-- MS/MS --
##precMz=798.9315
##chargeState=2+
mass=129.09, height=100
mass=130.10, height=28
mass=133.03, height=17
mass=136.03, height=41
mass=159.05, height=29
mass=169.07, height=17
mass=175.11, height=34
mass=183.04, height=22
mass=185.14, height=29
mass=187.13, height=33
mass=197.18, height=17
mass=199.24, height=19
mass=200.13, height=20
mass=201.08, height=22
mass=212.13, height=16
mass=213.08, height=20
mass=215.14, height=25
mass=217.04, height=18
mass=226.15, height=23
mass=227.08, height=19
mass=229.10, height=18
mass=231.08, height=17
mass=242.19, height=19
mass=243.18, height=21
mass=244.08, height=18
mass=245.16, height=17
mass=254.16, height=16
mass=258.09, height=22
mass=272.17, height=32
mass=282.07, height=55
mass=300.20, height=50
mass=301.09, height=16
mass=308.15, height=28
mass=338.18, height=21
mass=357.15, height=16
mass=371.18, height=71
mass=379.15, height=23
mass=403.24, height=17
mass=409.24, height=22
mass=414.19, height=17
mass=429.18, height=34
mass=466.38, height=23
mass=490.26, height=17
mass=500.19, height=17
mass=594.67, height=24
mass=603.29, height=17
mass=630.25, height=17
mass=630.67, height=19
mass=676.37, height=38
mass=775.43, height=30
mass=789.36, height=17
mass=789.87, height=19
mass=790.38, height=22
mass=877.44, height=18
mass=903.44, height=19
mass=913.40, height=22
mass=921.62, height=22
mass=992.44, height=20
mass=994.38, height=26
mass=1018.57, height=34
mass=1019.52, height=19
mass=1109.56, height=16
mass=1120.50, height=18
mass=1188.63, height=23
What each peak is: 175.11 y1, 197.18 a2, 272.17 y2-H2O, 338.18 b3, 403.24 y3, 409.24 b4, 466.38 b5, 676.37 y6, 775.43 y7, 789.87 p-H2O^2+, 903.44 y8, 921.62 b9, 1018.57 y9, 1019.52 y9 13C, 1188.63 y11
Likeliest peptide: [Gln->pyro-Glu]-QLLAGLDKVASDLDR
Confidence: secure
PTMs: cyclisation to pyroglutamate on the N-terminus; Chemical formula: C69H117N19O24; Mass error: -2.2 ppm; Matched intensity: 23%; Bond coverage: 9 of 14; Protein's organism: Homo sapiens; Measured neutral mass: 1595.848 Da; Residues the ladder does not order: Q1-L3, A10-D12, L13-D14

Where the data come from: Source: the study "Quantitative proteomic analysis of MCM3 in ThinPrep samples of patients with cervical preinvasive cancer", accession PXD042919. Sample origin: Homo sapiens. Experimental condition: material: cervical cytology cells (ThinPrep liquid-based sample); method: Orbitrap Fusion, DDA. Digested with trypsin. Fragment m/z values are accurate only to about 0.5.